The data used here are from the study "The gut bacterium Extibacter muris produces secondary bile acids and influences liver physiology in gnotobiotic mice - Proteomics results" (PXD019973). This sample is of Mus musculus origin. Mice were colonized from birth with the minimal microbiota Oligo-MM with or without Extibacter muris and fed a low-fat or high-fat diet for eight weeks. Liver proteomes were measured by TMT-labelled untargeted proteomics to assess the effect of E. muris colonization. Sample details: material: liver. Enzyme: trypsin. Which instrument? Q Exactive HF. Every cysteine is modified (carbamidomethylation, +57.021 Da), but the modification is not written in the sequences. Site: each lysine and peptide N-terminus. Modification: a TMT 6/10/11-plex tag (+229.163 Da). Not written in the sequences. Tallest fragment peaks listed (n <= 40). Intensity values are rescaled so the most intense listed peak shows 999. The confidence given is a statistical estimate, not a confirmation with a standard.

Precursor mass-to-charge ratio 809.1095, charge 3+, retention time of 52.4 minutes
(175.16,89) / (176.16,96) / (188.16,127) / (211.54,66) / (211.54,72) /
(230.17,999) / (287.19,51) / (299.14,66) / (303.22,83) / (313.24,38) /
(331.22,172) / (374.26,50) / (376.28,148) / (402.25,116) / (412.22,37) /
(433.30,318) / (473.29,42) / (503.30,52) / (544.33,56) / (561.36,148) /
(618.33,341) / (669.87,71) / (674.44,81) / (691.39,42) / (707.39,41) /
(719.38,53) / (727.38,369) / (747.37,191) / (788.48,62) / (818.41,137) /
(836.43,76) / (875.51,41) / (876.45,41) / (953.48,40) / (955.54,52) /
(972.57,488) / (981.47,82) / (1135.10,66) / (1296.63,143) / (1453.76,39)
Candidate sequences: {"TATDEAYKDPSNLQGK": "99%"}
Modifications: only the fixed ones; Molecular formula: C97[13C]12H176N23[15N]3O35; Precursor error: -1.6 ppm; Bonds covered: 15 of 15; Protein: Spectrin alpha chain, non-erythrocytic 1 (Sptan1, P16546); Taxon: Mus musculus; Neutral mass: 2424.307 Da; Order taken from the database: none
What each peak is:
376.28	y1
433.30	y2
561.36	y3
674.44	y4
788.48	y5
875.51	y6
972.57	y7
331.22	b1
402.25	b2
503.30	b3
618.33	b4
747.37	b5
818.41	b6
981.47	b7
669.87	b8++
1453.76	b9
727.38	b9++
876.45	b12++
544.33	y3-NH3
955.54	y7-NH3
303.22	a1
374.26	a2
719.38	a5
953.48	a7
299.14	int. PSN
412.22	int. PSNL
473.29	int. KD
707.39	int. AYKD
230.17	tag ion